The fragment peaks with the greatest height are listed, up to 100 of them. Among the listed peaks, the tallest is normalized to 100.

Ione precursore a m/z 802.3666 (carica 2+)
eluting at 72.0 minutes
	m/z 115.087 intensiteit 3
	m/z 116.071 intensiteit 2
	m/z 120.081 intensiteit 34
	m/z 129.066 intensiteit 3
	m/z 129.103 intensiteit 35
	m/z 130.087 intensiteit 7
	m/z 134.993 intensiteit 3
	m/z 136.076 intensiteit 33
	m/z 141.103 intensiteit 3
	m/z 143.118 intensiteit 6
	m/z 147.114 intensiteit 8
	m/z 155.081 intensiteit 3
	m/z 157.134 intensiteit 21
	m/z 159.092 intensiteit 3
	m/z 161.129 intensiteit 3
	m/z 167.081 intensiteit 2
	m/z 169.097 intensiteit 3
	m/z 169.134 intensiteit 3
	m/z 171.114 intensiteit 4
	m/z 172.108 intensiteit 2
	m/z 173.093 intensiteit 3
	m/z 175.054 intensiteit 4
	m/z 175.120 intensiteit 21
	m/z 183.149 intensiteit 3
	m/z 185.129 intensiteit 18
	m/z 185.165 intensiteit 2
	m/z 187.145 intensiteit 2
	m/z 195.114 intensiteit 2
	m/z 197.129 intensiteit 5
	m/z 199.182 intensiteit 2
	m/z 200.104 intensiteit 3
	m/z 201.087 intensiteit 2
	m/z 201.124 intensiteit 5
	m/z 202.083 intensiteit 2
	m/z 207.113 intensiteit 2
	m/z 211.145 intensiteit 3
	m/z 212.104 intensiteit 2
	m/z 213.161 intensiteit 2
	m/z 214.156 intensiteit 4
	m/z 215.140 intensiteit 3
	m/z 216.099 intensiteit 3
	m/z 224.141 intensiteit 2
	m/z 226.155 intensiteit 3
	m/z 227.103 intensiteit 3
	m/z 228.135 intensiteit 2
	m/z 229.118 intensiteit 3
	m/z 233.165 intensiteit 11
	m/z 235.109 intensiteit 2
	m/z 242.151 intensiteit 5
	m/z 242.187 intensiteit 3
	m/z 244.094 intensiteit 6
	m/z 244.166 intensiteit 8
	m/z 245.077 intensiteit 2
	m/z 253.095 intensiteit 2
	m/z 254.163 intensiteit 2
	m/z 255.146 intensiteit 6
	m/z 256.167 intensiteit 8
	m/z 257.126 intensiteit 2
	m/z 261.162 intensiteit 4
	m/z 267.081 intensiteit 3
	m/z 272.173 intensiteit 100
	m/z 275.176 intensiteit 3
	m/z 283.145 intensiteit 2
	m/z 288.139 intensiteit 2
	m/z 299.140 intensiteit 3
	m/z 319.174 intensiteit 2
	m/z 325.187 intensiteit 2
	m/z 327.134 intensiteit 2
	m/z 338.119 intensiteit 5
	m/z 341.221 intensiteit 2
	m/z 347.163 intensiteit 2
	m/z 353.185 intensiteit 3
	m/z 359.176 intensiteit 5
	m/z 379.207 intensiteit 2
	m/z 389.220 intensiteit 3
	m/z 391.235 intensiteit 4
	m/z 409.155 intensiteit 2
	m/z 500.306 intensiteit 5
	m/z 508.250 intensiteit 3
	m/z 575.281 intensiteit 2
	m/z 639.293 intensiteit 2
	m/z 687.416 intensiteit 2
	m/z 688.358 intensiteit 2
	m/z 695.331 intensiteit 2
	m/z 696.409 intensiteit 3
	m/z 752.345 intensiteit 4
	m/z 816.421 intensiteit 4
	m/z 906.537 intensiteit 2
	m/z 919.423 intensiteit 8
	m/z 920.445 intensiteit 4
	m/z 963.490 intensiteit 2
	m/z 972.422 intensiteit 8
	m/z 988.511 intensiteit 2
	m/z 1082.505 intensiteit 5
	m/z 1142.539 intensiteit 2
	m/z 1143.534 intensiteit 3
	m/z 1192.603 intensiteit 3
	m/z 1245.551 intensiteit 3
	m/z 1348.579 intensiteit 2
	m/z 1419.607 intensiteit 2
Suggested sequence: AIACYYCGALTSDPR
Est. probability: 99%
Other contenders: none
Monoisotopic mass: 1602.7170 Da
Precursor mass error: +1.0 ppm
Order not fixed by the main ion series: A1-I2, G8-A9, T11-D13
Assigned peaks:
129.07 internal GA
136.08 immonium Y
157.13 a2
175.05 internal AC
175.12 y1
185.13 b2
187.15 internal LT-CO
197.13 internal LT-H2O
215.14 internal LT
242.15 internal GAL
254.16 y2-H2O
255.15 y2-NH3
256.17 b3
267.08 internal CY
272.17 y2
288.14 internal IAC
299.14 internal YY-CO
327.13 internal YY
338.12 internal ACY
359.18 b4
575.28 y5
688.36 y6
816.42 y8
919.42 y9
1082.51 y10
1245.55 y11
1348.58 y12
1419.61 y13

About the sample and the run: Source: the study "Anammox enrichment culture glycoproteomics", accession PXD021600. The study's record names Candidatus Kuenenia stuttgartensis and Candidatus Brocadia sapporoensis. Protease: trypsin. Acquisition: HCD on Q Exactive.